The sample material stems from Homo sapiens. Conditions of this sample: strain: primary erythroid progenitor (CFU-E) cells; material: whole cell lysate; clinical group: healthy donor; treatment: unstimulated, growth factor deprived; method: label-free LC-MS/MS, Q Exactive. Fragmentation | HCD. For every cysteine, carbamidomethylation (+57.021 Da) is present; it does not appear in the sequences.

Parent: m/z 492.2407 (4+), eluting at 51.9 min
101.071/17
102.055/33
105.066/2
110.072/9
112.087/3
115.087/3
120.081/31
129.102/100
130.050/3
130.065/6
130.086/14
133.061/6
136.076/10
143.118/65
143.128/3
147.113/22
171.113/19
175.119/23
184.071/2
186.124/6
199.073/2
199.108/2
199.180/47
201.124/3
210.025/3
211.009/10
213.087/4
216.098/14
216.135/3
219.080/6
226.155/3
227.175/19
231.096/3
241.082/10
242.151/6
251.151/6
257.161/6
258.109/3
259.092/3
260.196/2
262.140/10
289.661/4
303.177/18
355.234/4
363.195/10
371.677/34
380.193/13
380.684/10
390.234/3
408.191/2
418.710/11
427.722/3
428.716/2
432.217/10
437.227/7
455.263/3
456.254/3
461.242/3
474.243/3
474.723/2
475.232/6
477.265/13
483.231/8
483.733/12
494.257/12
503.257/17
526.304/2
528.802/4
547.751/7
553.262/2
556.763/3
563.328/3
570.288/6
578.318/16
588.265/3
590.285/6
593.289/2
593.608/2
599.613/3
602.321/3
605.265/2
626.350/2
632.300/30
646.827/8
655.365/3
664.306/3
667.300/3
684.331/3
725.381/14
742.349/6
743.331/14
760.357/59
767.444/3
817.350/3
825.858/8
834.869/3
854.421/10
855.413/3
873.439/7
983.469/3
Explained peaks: 147.113 is y1 +K, 262.140 is y2 +D, 390.234 is y3 +K, 477.265 is y4 +S, 578.318 is y5 +T, 289.661 is y5 2+, 725.381 is y6 +F, 363.195 is y6 2+, 632.300 is y16 3+, 171.113 is b2 +AV, 626.350 is b6, 427.722 is b8 2+ +NN, 983.469 is b9 +E, 556.763 is b10 2+ +E, 129.102 is y1-H2O, 130.086 is y1-NH3, 605.265 is y10-NH3 2+, 825.858 is y14-NH3 2+, 483.231 is b9-H2O 2+, 483.733 is b9-NH3 2+, 143.118 is a2, 102.055 is Imm-E, 120.081 is Imm-F
Possible peptides:
1) AVKPTENNEEEFTSKDK - 99%
Modifications: none
Formula: C83H132N22O33
Mass error: +0.5 ppm
Share of listed intensity explained: 42%
Cleavages seen: 12 of 16
Protein match: Eukaryotic translation initiation factor 5B (EIF5B, O60841)
Observed mass: 1964.934 Da
Stretches of unproven order: K3-E6